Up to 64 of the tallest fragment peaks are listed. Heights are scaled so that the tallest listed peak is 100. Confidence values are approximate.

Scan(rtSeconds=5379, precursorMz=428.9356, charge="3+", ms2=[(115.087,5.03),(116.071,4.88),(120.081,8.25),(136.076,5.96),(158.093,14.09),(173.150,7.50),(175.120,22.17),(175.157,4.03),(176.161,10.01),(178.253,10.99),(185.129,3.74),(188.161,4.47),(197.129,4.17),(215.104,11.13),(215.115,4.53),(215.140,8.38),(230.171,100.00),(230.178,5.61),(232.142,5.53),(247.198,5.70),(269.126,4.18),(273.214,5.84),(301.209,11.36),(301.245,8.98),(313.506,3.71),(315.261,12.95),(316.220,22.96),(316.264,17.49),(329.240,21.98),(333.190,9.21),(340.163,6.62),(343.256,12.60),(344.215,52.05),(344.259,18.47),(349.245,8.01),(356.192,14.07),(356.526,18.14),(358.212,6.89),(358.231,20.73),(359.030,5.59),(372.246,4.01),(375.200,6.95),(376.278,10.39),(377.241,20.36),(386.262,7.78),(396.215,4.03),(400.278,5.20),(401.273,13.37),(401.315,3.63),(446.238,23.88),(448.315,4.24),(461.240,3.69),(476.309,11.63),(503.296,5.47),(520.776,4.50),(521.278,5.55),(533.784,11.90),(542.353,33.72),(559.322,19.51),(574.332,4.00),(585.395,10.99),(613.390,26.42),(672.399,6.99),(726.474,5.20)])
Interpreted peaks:
m/z 175.120: y1 +R
m/z 375.200: y3 +AE
m/z 446.238: y4 +A
m/z 559.322: y5 +I
m/z 329.240: b1 +(+229.16)-V
m/z 542.353: b3 +VN
m/z 613.390: b4 +A
m/z 726.474: b5 +L
m/z 158.093: y1-NH3
m/z 301.245: a1
m/z 585.395: a4
m/z 230.171: cleaved tag
Possible sequences:
1. (+229.16)-VVNALIAAER: 0.99
Elemental formula: C54[13C]4H102N15[15N]O16; Matched intensity: 38%; Cleavages seen: 7 of 9; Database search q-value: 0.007; Source protein: Flotillin-like protein FloA (floA, B8FYJ9); Position in protein: 93-102; Taxon: Desulfitobacterium hafniense; Observed mass: 1283.785 Da; Residues whose order the peaks leave open: V2-N3, A8-E9

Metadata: The material is from Desulfitobacterium hafniense DCB-2. Conditions of this sample: strain: DCB-2; material: cells; extract: OFF-Gel peptide fraction; fraction: 07. The proteins were cleaved with trypsin. Instrument: Orbitrap Fusion Lumos; fragmentation: HCD.